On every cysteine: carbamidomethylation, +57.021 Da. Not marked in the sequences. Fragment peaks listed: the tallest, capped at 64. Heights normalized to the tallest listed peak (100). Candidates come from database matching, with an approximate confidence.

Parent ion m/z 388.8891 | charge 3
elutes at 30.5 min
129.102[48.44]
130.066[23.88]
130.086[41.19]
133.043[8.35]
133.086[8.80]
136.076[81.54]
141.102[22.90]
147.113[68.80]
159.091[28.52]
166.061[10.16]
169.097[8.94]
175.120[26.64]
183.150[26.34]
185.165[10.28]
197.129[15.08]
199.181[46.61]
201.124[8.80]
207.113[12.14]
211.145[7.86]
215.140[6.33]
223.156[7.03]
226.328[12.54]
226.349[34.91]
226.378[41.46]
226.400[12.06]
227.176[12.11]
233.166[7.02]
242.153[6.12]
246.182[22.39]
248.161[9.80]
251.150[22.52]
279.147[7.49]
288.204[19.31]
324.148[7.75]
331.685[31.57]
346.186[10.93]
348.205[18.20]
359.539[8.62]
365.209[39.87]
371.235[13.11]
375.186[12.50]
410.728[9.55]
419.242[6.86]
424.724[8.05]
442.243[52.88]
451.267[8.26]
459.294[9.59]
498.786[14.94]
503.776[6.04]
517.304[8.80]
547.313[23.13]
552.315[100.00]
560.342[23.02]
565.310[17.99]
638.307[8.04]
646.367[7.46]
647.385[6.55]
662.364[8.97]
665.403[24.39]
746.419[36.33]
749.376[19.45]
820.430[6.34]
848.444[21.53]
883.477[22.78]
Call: APIHWTNVVK (confidence 0.99)
Calculated monoisotopic mass: 1163.6451 Da; Precursor error: +0.3 ppm; Matched intensity: 39%; Protein: Intermembrane lipid transfer protein VPS13D (VPS13D, Q5THJ4); Position in protein: 3112-3121; Order not shown by the fragments: N7-V8
Ions assigned:
129.102[48.44] "y1-H2O+"
130.066[23.88] "n/a"
130.086[41.19] "y1-NH3+"
133.043[8.35] "n/a"
133.086[8.80] "n/a"
136.076[81.54] "n/a"
141.102[22.90] "a2+"
147.113[68.80] "y1+"
159.091[28.52] "immonium W"
166.061[10.16] "n/a"
169.097[8.94] "b2+"
175.120[26.64] "n/a"
183.150[26.34] "n/a"
185.165[10.28] "n/a"
197.129[15.08] "n/a"
199.181[46.61] "n/a"
201.124[8.80] "n/a"
207.113[12.14] "n/a"
211.145[7.86] "n/a"
215.140[6.33] "n/a"
223.156[7.03] "n/a"
226.328[12.54] "n/a"
226.349[34.91] "n/a"
226.378[41.46] "n/a"
226.400[12.06] "n/a"
227.176[12.11] "n/a"
233.166[7.02] "n/a"
242.153[6.12] "n/a"
246.182[22.39] "y2+"
248.161[9.80] "n/a"
251.150[22.52] "n/a"
279.147[7.49] "n/a"
288.204[19.31] "n/a"
324.148[7.75] "n/a"
331.685[31.57] "n/a"
346.186[10.93] "n/a"
348.205[18.20] "internal-PIH"
359.539[8.62] "n/a"
365.209[39.87] "y9+++"
371.235[13.11] "n/a"
375.186[12.50] "n/a"
410.728[9.55] "n/a"
419.242[6.86] "b4+"
424.724[8.05] "n/a"
442.243[52.88] "y7++"
451.267[8.26] "n/a"
459.294[9.59] "y4+"
498.786[14.94] "y8++"
503.776[6.04] "n/a"
517.304[8.80] "n/a"
547.313[23.13] "y9++"
552.315[100.00] "n/a"
560.342[23.02] "y5+"
565.310[17.99] "n/a"
638.307[8.04] "n/a"
646.367[7.46] "n/a"
647.385[6.55] "n/a"
662.364[8.97] "n/a"
665.403[24.39] "n/a"
746.419[36.33] "y6+"
749.376[19.45] "internal-PIHWTN"
820.430[6.34] "n/a"
848.444[21.53] "n/a"
883.477[22.78] "y7+"

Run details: The origin of the sample is Homo sapiens. Experimental condition: strain: MCF7; material: cells; extract: pan-14-3-3 immunoprecipitation. The digestion used trypsin. Fragmentation by HCD; spectra measured on Orbitrap Exploris 480.